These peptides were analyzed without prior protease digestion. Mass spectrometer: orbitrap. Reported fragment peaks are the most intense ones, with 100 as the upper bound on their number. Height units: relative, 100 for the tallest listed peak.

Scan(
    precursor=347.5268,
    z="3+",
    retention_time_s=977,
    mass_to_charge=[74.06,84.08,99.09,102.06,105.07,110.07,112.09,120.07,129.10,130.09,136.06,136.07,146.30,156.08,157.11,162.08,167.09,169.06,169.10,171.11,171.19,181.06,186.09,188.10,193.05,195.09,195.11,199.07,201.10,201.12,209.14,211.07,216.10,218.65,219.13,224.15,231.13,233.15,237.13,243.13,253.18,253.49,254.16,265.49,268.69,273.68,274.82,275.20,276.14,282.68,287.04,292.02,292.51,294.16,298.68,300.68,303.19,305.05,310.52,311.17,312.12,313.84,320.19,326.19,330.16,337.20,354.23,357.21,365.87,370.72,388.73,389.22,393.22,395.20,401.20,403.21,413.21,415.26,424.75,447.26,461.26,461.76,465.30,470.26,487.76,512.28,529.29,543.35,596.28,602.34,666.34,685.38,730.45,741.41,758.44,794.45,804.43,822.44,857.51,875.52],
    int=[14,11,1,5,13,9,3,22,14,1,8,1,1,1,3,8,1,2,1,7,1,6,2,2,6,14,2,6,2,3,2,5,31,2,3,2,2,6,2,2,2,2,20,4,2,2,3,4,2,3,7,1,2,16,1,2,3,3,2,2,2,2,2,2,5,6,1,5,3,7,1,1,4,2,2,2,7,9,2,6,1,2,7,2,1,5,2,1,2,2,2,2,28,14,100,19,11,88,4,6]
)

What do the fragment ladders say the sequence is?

Precursor at m/z 347.5268 and 3+, hence neutral mass 1039.559 Da.

y series, reading in from the C-terminus, initial value water plus a proton (19.018):
y1 120.07: +101.05 = T
y2 219.13: +99.06 = V
y4 413.21: +194.08 = a gap (could be G + H, in either order)
y5 512.28: +99.07 = V
Spacing between the final y ion and MH+: 528.29 = residues left unassigned

b-ion ladder, read starting at the N-terminus, from a single proton (1.007):
b2 254.16: +253.15 = a gap (could be P + R, in either order)
b3 401.20: +147.04 = M(+15.99)
b4 529.29: +128.09 = K
b 685.38: +156.09 = a gap (could be R, or G + V, in either order)
b 822.44: +137.06 = H
Spacing between the final b ion and MH+ minus water: 200.12 = a gap (could be L/I + S, or T + V, in either order)

b 685.38 plus y 413.21 differs from the neutral mass plus two protons by 57.02 = G

These singly charged ions give only part of the sequence: <gap 253.15>M[Oxidation]KVGHVT.

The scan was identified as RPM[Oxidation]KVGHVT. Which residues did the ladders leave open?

The gap of 253.15 is RP, calculated 253.154.
Whole peptide: calculated 1039.560 Da, measured 1039.559.

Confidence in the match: firm
Annotated peaks: 74.06 = imm(T), 84.08 = imm(K-NH3), 102.06 = y1-H2O, 110.07 = imm(H), 112.09 = imm(R-NH3), 120.07 = y1, 201.10 = b3^2, 201.12 = y2-H2O, 219.13 = y2, 237.13 = b2-NH3, 254.16 = b2, 294.16 = int(VGH), 326.19 = p-CH4SO^3, 337.20 = b3-CH4SO, 393.22 = int(VGHV), 395.20 = y4-H2O, 401.20 = b3, 403.21 = b7-NH3^2, 413.21 = y4, 461.26 = b8^2, 465.30 = b4-CH4SO, 512.28 = y5, 529.29 = b4, 666.34 = int(PM[Oxidation]KVGH), 685.38 = b6, 758.44 = b7-CH4SO, 794.45 = a7, 804.43 = b7-H2O, 822.44 = b7, 857.51 = b8-CH4SO